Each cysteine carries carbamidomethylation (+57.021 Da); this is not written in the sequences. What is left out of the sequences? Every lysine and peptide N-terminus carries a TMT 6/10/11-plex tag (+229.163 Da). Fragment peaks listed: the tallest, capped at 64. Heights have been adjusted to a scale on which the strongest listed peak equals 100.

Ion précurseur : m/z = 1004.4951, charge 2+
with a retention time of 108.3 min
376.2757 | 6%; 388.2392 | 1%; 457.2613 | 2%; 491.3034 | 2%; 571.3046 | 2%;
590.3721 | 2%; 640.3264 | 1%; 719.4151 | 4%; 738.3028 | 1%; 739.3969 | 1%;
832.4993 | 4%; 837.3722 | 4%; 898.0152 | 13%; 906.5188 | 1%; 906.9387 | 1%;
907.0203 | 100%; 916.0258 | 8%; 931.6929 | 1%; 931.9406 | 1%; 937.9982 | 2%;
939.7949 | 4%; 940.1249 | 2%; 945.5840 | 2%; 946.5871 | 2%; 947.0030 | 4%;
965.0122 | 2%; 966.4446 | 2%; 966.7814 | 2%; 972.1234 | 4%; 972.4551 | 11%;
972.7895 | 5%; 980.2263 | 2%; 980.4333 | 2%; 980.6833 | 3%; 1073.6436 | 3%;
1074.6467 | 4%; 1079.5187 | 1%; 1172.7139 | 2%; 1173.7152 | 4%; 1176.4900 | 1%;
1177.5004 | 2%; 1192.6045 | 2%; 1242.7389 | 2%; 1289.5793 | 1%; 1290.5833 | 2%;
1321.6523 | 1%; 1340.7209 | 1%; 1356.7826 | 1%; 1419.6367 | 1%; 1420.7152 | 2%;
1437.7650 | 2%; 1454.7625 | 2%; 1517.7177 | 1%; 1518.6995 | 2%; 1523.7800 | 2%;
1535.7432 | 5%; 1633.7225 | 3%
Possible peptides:
1. SAS(+79.97)NS(+79.97)VQIIEVDK 85%
2. S(+79.97)ASNS(+79.97)VQIIEVDK 5%
PTMs: phosphorylation on S3 and phosphorylation on S5 | Elemental formula: C74[13C]8H142N18[15N]2O33P2 | Theoretical neutral mass: 2006.9732 Da | Mass error: +1.2 ppm | Intensity explained: 17% | Bond coverage: 9 of 12 | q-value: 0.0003 | Taxon: Plasmodium falciparum | Measured neutral mass: 2006.976 Da | Residues the ladder does not order: S1-A2, S3-S5
Marked peaks, assuming the first:
y_1	376.2757
b_2	388.2392
b_3-H3PO4	457.2613
y_2	491.3034
b_4-H3PO4	571.3046
y_3	590.3721
y_4	719.4151
b_5-H3PO4	738.3028
y_5	832.4993
b_6-H3PO4	837.3722
y_6	945.5840
y_6 iso1	946.5871
y_7	1073.6436
y_7 iso1	1074.6467
y_8	1172.7139
b_8	1176.4900
b_9	1289.5793

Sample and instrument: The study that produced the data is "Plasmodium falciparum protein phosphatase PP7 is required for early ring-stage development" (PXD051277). The origin of the sample is Plasmodium falciparum 3D7. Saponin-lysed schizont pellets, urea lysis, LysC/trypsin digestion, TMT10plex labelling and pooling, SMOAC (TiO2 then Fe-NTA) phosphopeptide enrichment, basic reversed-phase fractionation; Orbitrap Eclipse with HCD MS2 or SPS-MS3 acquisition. Sample details: strain: 3D7 DiCre PP7-HA:loxP; material: schizonts (saponin-lysed parasite pellet); medium: RPMI 1640 with Albumax II in human erythrocytes; extract: SMOAC phosphopeptide enrichment, basic reversed-phase fractionation; tmt channels: vehicle (DMSO) vs rapamycin-induced PP7 disruption, 5 each; fraction: fraction 4. Protease for the digest: trypsin. The mass spectrometer used was Orbitrap Eclipse, with CID as the fragmentation method.